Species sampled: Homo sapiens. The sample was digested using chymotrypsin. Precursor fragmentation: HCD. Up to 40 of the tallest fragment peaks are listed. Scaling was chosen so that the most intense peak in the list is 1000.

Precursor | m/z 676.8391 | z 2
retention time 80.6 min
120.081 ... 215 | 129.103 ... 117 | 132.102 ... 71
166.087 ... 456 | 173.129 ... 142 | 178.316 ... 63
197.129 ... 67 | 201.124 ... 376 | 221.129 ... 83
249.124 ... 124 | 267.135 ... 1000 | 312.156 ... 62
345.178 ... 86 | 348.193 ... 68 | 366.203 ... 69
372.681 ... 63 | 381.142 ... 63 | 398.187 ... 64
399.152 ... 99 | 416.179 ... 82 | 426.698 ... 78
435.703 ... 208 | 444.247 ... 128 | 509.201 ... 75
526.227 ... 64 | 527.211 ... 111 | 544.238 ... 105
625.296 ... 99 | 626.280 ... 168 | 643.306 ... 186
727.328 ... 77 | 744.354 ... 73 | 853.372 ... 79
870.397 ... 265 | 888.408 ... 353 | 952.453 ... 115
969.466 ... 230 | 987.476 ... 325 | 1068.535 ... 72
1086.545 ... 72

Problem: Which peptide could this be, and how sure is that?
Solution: QADTQVTSGVVTF
How sure: 99%

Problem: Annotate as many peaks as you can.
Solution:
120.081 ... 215 [F immonium] | 129.103 ... 117 [?] | 132.102 ... 71 [?]
166.087 ... 456 [y1] | 173.129 ... 142 [VT-28 internal] | 178.316 ... 63 [?]
197.129 ... 67 [?] | 201.124 ... 376 [VT internal] | 221.129 ... 83 [?]
249.124 ... 124 [y2-18] | 267.135 ... 1000 [y2] | 312.156 ... 62 [?]
345.178 ... 86 [VTSG internal] | 348.193 ... 68 [y3-18] | 366.203 ... 69 [y3]
372.681 ... 63 [?] | 381.142 ... 63 [?] | 398.187 ... 64 [?]
399.152 ... 99 [b4-17] | 416.179 ... 82 [b4] | 426.698 ... 78 [?]
435.703 ... 208 [?] | 444.247 ... 128 [?] | 509.201 ... 75 [?]
526.227 ... 64 [b5-18] | 527.211 ... 111 [b5-17] | 544.238 ... 105 [b5]
625.296 ... 99 [b6-18] | 626.280 ... 168 [b6-17] | 643.306 ... 186 [b6]
727.328 ... 77 [b7-17] | 744.354 ... 73 [b7] | 853.372 ... 79 [?]
870.397 ... 265 [b9-18] | 888.408 ... 353 [b9] | 952.453 ... 115 [?]
969.466 ... 230 [b10-18] | 987.476 ... 325 [b10] | 1068.535 ... 72 [b11-18]
1086.545 ... 72 [b11]

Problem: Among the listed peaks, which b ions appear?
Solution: b4, b5, b6, b7, b9, b10 and b11.

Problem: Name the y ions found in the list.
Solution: y1, y2 and y3.